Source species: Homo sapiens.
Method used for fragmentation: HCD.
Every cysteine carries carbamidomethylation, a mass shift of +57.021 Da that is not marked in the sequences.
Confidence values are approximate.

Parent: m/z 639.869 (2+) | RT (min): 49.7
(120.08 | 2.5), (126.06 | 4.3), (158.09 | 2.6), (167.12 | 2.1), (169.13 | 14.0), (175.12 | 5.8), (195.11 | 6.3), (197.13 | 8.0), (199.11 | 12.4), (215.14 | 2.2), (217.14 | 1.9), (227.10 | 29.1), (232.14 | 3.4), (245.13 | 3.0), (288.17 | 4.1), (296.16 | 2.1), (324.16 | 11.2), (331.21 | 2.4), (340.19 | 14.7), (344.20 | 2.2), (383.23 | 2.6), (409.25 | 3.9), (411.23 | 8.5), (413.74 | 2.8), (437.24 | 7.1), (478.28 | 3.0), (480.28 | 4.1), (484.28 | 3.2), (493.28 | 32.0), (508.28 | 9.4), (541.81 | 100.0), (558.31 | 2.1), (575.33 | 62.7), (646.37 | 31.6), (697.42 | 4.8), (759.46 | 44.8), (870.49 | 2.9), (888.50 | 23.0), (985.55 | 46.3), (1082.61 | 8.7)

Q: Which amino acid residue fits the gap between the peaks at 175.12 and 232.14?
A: Delta = 57.02; match: glycine (G) (residue mass 57.02).

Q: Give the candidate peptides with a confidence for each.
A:
1. PVPPELAPFVGR, very high

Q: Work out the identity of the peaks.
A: F immonium 120.08 | y(1)-NH3 158.09 | internal PP-CO 167.12 | a(2) 169.13 | y(1) 175.12 | internal PP 195.11 | b(2) 197.13 | internal PE-CO 199.11 | internal PF-CO 217.14 | internal PE 227.10 | y(2) 232.14 | internal PF 245.13 | internal PPE 324.16 | y(3) 331.21 | internal PEL 340.19 | internal PFV 344.20 | internal PELA 411.23 | internal PPEL 437.24 | y(4) 478.28 | y(9)-H2O^2 484.28 | y(9)^2 493.28 | internal PPELA 508.28 | y(10)^2 541.81 | y(5)-NH3 558.31 | y(5) 575.33 | y(6) 646.37 | y(7) 759.46 | y(8)-H2O 870.49 | y(8) 888.50 | y(9) 985.55 | y(10) 1082.61

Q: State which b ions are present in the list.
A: b2.